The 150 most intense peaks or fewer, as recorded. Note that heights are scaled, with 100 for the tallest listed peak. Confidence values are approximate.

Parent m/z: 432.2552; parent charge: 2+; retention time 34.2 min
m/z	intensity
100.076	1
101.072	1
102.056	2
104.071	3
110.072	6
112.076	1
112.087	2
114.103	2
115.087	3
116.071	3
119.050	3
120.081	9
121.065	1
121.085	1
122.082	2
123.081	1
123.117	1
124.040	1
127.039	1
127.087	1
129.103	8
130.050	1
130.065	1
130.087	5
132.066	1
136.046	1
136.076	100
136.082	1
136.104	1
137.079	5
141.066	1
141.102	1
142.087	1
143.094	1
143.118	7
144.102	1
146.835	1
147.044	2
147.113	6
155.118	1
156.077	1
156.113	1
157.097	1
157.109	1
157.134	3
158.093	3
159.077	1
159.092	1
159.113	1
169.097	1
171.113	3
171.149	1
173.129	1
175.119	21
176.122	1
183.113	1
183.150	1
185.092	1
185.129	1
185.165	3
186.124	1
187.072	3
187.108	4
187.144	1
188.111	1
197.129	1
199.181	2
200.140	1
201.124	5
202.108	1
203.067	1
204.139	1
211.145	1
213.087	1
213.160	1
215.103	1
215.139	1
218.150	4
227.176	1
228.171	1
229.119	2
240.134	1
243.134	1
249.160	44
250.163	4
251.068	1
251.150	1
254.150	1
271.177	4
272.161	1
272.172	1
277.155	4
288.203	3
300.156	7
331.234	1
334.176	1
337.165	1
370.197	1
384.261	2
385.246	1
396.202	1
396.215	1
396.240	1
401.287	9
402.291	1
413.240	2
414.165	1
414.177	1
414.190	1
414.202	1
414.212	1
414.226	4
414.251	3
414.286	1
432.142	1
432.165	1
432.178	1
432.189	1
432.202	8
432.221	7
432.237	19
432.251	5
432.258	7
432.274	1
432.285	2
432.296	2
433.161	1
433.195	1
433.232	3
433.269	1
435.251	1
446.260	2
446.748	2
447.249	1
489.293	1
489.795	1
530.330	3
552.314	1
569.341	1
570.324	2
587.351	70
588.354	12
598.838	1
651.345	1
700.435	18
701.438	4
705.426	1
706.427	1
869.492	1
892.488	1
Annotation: 175.119 is y1 +R, 288.203 is y2 +L, 401.287 is y3 +L, 530.330 is y4 +E, 587.351 is y5 +G, 700.435 is y6 +L, 277.155 is b2 +YL, 334.176 is b3 +G, 157.109 is y1-H2O, 158.093 is y1-NH3, 271.177 is y2-NH3, 384.261 is y3-NH3, 569.341 is y5-H2O, 570.324 is y5-NH3, 249.160 is a2, 432.251 is precursor 2+, 143.118 is internal-LG-CO, 159.077 is internal-GE-CO, 171.113 is internal-LG, 187.072 is internal-GE, 199.181 is internal-LL-CO, 215.139 is internal-EL-CO, 227.176 is internal-LL, 243.134 is internal-EL, 300.156 is internal-LGE, 413.240 is internal-LGEL, 102.056 is immonium E, 112.087 is immonium R-NH3, 136.076 is immonium Y, 137.079 is immonium Y M+1, 176.122 is y1 M+1, 250.163 is a2 M+1, 402.291 is y3 M+1, 588.354 is y5 M+1, 701.438 is y6 M+1
Best hit: YLGELLR [98%]
Formula: C40H66N10O11
Monoisotopic mass: 862.4913 Da
Precursor error: +5.3 ppm
Bond coverage: 6 of 6
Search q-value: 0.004
Observed mass: 862.496 Da
Peptide ends: one end was not made by the enzyme
Order taken from the database: none

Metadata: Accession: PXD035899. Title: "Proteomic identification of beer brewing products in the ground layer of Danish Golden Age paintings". Conditions of this sample: material: painting ground layer (canvas). Protease: trypsin. Fragment spectra were generated by HCD and measured on Q Exactive HF.